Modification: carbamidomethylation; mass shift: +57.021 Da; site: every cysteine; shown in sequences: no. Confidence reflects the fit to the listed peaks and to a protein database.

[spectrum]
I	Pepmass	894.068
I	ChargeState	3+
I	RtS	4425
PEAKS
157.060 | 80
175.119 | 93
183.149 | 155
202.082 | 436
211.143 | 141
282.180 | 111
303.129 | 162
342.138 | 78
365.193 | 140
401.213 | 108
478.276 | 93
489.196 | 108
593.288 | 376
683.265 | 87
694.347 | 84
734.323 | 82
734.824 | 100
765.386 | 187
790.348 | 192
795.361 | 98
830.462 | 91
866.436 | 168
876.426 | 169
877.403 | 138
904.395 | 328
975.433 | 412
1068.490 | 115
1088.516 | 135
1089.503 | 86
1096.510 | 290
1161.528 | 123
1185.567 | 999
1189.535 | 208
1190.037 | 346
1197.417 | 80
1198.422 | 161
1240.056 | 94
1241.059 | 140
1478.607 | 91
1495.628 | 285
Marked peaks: y1 (175.119), int IP-CO (183.149), b2 (202.082), int IP (211.143), int PLA (282.180), b3 (303.129), b4-H2O (342.138), y3 (401.213), b5 (489.196), y11++ (593.288), b13-NH3++ (683.265), y7 (790.348), y8 (904.395), y9 (975.433), y10 (1088.516), y20++ (1096.510), y11 (1185.567), y22++ (1189.535), y22++ 13C (1190.037), y23++ (1240.056), b14-NH3 (1478.607), b14 (1495.628)
Top candidate: SNTGEGGEESDRYIPLANGSMNPER, fairly high, 90%
Mods: none
Explained intensity: 71%
Bonds covered: 10 of 24
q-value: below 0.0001
Neutral mass: 2679.182 Da

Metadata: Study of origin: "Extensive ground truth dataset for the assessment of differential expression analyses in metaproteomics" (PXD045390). The protease here was trypsin. Mass spectrometer: Orbitrap Exploris 480. Fragmentation method: HCD.